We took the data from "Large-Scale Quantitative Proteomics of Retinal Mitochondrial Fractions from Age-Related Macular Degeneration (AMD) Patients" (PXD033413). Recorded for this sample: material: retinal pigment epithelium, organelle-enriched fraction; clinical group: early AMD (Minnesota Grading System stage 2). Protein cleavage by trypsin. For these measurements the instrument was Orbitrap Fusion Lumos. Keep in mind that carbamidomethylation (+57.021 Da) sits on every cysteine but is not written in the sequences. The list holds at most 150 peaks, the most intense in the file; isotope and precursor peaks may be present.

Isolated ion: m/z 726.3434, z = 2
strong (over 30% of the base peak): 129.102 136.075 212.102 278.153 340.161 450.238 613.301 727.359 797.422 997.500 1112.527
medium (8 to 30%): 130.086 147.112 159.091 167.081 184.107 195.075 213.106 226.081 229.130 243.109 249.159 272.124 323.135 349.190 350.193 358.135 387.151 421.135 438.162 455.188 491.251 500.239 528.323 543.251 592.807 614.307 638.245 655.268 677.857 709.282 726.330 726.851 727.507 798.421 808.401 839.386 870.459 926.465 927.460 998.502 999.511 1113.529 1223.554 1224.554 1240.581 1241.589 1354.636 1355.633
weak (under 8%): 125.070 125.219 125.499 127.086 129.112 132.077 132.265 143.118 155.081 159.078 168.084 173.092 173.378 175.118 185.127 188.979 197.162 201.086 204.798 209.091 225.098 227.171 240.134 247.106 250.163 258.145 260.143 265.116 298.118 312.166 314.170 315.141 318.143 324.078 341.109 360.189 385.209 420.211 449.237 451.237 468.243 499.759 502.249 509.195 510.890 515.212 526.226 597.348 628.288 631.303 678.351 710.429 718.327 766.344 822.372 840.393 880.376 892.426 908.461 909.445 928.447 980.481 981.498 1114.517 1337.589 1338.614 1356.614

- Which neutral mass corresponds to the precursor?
  The value is 1450.672 Da, the product of (m/z − 1.00728) and 2.

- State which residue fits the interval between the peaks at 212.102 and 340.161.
  A gap of 128.059 fits glutamine (Q), residue mass 128.059.

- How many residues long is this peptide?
  It contains 13 residues.

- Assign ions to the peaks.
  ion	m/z
y1	147.112
y2	278.153
y3	349.190
y4	450.238
y5	613.301
y7	797.422
y8	926.465
y9	997.500
y10	1112.527
y11	1240.581
y12	1354.636
b2	212.102
b3	340.161
b4	455.188
b5	526.226
b6	655.268
b8	839.386
y1-H2O	129.102
y1-NH3	130.086
y2-H2O	260.143
y8-H2O	908.461
y8-NH3	909.445
y9-NH3	980.481
y11-NH3	1223.554
b2-NH3	195.075
b3-NH3	323.135
b4-NH3	438.162
b5-NH3	509.195
b6-NH3	638.245
b7-NH3	709.282
a2	184.107
a3	312.166
internal TA-H2O	155.081
internal TA	173.092
internal AL	185.127
internal AE	201.086
internal NQ	243.109
internal YT-H2O	247.106
internal YT	265.116
internal AEA	272.124
internal EAL	314.170
internal NQD	358.135
internal AEAL	385.209
internal DAEA	387.151
internal ALYT	449.237
imm Y	136.075
b2 M+1	213.106
y3 M+1	350.193
y5 M+1	614.307
y7 M+1	798.421
b8 M+1	840.393
y8 M+1	927.460
y9 M+1	998.502
y9 M+2	999.511
y10 M+1	1113.529
y11-NH3 M+1	1224.554
y11 M+1	1241.589
y12 M+1	1355.633

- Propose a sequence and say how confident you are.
  PNQDAEALYTAMK
ID confidence: 99%

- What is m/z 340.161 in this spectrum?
  The peak at m/z 340.161 is assigned to b3, which represents the first 3 residues (PNQ), charge 1+.